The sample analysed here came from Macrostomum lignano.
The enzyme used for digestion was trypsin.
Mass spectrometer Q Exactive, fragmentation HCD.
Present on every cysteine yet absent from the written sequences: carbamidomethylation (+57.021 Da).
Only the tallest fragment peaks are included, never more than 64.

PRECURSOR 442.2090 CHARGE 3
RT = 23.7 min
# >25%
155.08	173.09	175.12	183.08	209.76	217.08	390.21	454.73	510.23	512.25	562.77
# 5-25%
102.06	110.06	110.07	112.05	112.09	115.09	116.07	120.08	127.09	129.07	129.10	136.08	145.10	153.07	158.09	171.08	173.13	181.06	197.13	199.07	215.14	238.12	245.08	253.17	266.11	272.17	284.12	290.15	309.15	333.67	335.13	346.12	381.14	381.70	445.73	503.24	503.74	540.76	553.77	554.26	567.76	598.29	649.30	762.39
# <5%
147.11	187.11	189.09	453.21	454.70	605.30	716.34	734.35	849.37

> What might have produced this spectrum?
EATDELRGYDR
P(correct): 99%

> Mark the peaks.
102.06 a1; 112.09 imm(R-NH3); 136.08 imm(Y); 158.09 y1-NH3; 173.09 a2; 175.12 y1; 183.08 b2-H2O; 189.09 int(TD-CO); 199.07 int(TD-H2O); 217.08 int(TD); 245.08 int(DE); 284.12 b3-H2O; 290.15 y2; 333.67 y5++; 346.12 int(TDE); 381.70 y6-NH3++; 390.21 y6++; 445.73 y7-H2O++; 453.21 y3; 454.73 y7++; 503.24 y8-H2O++; 503.74 y8-NH3++; 510.23 y4; 512.25 y8++; 553.77 y9-H2O++; 554.26 y9-NH3++; 562.77 y9++; 598.29 y10++; 649.30 y5-NH3; 762.39 y6-NH3

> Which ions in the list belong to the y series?
y1, y2, y3, y4, y5, y6, y7, y8, y9 and y10.

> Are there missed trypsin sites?
Yes: after R7 (1 in all).

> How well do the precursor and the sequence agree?
Error -0.3 ppm vs. calculated m/z 442.2091.